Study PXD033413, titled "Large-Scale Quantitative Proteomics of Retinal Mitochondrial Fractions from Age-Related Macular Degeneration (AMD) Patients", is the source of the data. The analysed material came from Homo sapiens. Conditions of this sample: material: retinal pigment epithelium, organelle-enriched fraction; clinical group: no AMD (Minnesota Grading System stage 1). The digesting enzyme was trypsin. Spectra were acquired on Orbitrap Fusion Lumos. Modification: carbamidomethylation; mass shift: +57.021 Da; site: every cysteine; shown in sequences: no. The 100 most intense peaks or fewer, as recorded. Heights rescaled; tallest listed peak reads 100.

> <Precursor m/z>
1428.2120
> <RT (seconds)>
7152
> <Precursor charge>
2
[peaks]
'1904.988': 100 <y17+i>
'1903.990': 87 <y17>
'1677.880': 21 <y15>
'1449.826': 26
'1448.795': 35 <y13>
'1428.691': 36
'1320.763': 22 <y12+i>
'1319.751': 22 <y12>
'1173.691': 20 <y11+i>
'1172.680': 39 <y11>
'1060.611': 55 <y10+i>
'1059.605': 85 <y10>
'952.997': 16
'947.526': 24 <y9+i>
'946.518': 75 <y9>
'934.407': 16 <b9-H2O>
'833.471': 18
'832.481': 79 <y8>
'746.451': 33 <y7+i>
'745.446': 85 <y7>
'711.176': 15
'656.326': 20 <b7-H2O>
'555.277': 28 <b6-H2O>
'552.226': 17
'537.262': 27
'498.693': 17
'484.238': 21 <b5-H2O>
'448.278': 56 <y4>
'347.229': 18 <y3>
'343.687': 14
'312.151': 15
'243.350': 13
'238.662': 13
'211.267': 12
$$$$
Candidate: GLETTATYDPETQEFILNSPTVTSIK - 90%
Modified residues: none; Precursor error: -1.0 ppm; Matched intensity: 80%; Cleavages seen: 11 of 25; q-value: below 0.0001; Protein match: Peroxisomal acyl-coenzyme A oxidase 1 (ACOX1, Q15067); Species: Homo sapiens; Precursor neutral mass: 2854.409 Da; Residues the ladder does not order: G1-D9, P10-E11, T12-Q13, P20-V22, S24-K26